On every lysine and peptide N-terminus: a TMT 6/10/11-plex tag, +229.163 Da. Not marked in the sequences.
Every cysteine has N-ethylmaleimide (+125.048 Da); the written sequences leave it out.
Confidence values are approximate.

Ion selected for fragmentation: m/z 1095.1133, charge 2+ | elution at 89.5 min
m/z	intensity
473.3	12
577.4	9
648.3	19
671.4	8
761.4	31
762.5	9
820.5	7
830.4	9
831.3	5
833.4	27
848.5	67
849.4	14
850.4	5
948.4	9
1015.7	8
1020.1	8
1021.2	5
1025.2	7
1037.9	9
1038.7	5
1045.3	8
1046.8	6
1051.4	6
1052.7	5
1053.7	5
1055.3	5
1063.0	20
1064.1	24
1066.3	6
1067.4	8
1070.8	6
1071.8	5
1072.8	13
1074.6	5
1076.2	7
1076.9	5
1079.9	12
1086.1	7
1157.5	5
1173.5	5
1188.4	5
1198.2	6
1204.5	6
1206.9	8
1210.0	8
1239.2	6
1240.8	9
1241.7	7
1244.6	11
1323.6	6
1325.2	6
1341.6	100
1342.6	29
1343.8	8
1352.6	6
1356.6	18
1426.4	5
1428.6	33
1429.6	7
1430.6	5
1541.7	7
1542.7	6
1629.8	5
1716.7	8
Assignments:
- y2, 473.3
- y5, 833.4
- y6, 948.4
- y9, 1244.6
- y10, 1341.6
- y10++, 671.4
- y11, 1428.6
- y12, 1541.7
- b3, 577.4
- b4, 648.3
- b5, 761.4
- b6, 848.5
- b11, 1356.6
- b12, 1542.7
- b13, 1629.8
- b14, 1716.7
- y10-H2O, 1323.6
- b6-H2O, 830.4
- a6, 820.5
- p-H2O++, 1086.1
- b5 isotope, 762.5
- b6-H2O isotope, 831.3
- b6 isotope, 849.4
- y10 isotope, 1342.6
- y11 isotope, 1429.6
Candidate sequences: {"LFSALSPPAQDWSSPK": "secure"}
Monoisotopic mass: 2188.1934 Da; Precursor error: +8.5 ppm; Share of listed intensity explained: 62%; Bonds covered: 10 of 15; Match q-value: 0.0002; Source protein: Dynein axonemal assembly factor 9 (Dnaaf9, Q7TT23); Species: Mus musculus

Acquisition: Derived from Mus musculus. Digestion protease: trypsin. Data were collected with CID fragmentation on LTQ Orbitrap Velos. Fragments were measured at unit resolution, so match them within 0.5 m/z.